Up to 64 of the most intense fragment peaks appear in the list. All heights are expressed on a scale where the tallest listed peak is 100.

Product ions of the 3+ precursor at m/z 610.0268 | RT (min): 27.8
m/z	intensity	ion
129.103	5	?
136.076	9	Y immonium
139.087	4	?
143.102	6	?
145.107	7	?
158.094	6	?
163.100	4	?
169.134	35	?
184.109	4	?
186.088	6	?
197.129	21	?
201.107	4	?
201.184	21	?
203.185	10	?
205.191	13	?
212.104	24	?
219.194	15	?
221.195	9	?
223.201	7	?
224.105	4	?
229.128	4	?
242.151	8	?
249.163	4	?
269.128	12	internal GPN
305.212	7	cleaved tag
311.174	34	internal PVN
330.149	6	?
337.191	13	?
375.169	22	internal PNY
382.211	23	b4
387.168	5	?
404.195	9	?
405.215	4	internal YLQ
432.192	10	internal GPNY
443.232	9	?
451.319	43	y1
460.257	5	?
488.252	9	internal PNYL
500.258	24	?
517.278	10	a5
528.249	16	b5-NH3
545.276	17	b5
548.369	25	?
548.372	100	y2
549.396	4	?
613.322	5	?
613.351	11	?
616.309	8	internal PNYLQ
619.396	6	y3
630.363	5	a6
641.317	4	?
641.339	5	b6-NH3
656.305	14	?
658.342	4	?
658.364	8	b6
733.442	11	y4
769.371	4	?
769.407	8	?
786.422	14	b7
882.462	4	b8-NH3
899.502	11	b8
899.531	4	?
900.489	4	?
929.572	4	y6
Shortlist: {"LGPNYLQIPVNAPK(+304.21)": "more likely than not", "LGPNYLQLPVNAPK(+304.21)": "less likely"}
I/L variants: identical fragment masses.
Precursor neutral mass: 1827.059 Da

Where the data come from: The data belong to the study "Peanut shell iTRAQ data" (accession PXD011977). The sample analysed here came from Arachis hypogaea. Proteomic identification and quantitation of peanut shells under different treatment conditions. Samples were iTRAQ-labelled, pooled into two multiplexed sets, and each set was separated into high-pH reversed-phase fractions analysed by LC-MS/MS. Experimental condition: run type: fraction series; material: shell; extract: high-pH reversed-phase peptide fraction; itraq channels: mixed treatment conditions. Protease used: trypsin. Mass spectrometer: TripleTOF 5600.